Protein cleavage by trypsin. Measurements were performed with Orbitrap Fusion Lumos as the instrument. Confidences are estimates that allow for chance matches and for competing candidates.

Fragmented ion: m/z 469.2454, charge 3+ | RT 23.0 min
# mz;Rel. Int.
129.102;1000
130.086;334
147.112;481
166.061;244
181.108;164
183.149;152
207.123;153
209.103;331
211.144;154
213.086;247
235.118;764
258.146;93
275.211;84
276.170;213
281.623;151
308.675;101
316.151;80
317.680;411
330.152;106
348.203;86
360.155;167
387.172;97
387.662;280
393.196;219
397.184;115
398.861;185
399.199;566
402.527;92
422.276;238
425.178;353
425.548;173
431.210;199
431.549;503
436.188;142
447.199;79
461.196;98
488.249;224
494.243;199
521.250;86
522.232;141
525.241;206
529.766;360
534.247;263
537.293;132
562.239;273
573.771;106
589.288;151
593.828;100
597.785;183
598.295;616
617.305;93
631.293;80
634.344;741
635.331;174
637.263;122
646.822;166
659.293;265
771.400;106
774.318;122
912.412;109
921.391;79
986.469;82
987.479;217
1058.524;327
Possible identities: {"IPHASEHPDFKK": "99%"}
Molecular formula: C64H96N18O18; Error: -0.4 ppm; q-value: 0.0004; Neutral mass: 1404.714 Da
Explained peaks: y1 at 147.11; y2 at 275.21; y3 at 422.28; y5^2+ at 317.68; y8 at 987.48; y8^2+ at 494.24; y9 at 1058.52; y9^2+ at 529.77; y10^2+ at 598.30; y10^3+ at 399.20; y11^2+ at 646.82; y11^3+ at 431.55; b2 at 211.14; b3 at 348.20; y1-18 at 129.10; y1-17 at 130.09; y5-18^2+ at 308.68; y9-17^2+ at 521.25; y10-18^2+ at 589.29; b6-18 at 617.31; a2 at 183.15; PDF internal at 360.16; HASE internal at 425.18; PDFK internal at 488.25; PHASE internal at 522.23